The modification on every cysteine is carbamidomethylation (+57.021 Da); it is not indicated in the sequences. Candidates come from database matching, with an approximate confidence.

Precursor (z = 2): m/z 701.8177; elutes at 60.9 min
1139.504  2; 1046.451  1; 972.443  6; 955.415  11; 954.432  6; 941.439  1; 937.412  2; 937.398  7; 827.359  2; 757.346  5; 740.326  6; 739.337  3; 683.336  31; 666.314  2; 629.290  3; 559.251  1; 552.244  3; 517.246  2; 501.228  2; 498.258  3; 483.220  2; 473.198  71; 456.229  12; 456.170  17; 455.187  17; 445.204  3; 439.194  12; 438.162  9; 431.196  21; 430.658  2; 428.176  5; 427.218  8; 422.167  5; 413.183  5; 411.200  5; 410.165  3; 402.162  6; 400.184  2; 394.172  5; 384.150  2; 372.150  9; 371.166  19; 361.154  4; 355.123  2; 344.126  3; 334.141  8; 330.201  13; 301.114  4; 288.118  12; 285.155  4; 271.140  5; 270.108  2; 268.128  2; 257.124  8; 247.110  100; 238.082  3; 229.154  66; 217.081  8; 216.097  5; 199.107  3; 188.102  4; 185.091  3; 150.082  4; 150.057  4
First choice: NTPTSNTQGAPSPM
Posterior probability: 0.99
Alternatives: none
Modifications: none
Calculated monoisotopic mass: 1401.6194 Da
Mass error: +1.0 ppm
Explained intensity: 32%
Source protein: Phosphoribosyl-ATP diphosphatase (APY09_07575, A0A0V8RQT3)
Position in protein: 5-18
Protein's organism: Schaalia odontolytica
Order not shown by the fragments: N1-T2, P3-S5, N6-Q8, G9-A10
Matched peaks: y1 150.06 | a2 188.10 | b2 216.10 | y2 247.11 | QGA internal 257.12 | a3 285.16 | y3 334.14 | PTSN internal 400.18 | y4-H2O 413.18 | y4 431.20 | b5-H2O 483.22 | b5 501.23 | y6 559.25 | PTSNTQ internal 629.29 | b8-NH3 827.36 | b10-H2O 954.43 | b10-NH3 955.42 | b10 972.44 | b12-NH3 1139.50

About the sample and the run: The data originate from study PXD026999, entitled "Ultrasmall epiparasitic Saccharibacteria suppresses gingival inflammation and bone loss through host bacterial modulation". The sample was taken from Schaalia odontolytica. Sample details: material: cell wall; medium: brain heart infusion (BHI) broth; time: 24 h growth; extract: mutanolysin-released cell wall proteins. Digested with trypsin. Instrument | Orbitrap Fusion.